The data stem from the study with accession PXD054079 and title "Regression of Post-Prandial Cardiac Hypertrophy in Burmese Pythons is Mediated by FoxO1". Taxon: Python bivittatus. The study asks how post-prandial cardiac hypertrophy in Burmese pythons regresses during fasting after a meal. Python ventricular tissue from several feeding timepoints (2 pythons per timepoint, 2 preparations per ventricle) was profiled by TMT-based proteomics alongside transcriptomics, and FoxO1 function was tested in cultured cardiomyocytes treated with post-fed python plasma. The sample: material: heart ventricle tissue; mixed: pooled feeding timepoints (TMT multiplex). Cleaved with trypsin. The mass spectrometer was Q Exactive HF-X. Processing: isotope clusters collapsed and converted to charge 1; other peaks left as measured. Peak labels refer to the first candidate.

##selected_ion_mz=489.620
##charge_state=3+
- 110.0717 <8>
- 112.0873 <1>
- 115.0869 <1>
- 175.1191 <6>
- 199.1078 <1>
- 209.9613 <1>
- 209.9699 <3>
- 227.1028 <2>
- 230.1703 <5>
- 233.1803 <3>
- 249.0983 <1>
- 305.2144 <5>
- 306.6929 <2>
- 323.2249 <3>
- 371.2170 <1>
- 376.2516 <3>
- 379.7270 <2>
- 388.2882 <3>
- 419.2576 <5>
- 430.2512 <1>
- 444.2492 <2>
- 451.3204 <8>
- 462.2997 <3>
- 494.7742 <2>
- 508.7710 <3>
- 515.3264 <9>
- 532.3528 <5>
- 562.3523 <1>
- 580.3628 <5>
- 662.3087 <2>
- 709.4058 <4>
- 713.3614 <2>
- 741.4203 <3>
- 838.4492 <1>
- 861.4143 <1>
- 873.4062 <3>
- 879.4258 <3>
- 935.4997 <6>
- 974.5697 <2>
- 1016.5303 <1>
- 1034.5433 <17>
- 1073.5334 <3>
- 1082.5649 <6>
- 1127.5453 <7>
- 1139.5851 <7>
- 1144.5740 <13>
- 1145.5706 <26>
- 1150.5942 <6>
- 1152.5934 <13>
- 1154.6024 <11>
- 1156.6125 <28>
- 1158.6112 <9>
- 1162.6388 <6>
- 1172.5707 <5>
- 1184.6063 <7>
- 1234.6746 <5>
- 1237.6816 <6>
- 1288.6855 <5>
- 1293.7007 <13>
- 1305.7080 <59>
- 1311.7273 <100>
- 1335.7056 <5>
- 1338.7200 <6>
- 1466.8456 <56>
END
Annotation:
451.32  y1 +K(+304.21)
580.36  y2 +E
709.41  y3 +E
838.45  y4 +E
935.50  y5 +P
376.25  b1 +(+304.21)-A
532.35  b2 +R
379.73  b4²⁺ +PE
444.25  b5²⁺ +E
1016.53  b6 +E
508.77  b6²⁺
562.35  y2-H2O
515.33  b2-NH3
306.69  b3-NH3²⁺
741.42  b4-NH3
371.22  b4-NH3²⁺
1466.85  precursor
112.09  imm R-NH3
305.21  cleaved tag
Candidate: (+304.21)-ARPEEEK(+304.21)
Conf.: 0.90
Close rivals: none
Monoisotopic mass: 1465.8386 Da
Backbone bonds with an ion: 6 of 6
From protein: Glucose-6-phosphate 1-dehydrogenase (G6PD, A0A9F2Q3W9)
Measured neutral mass: 1465.838 Da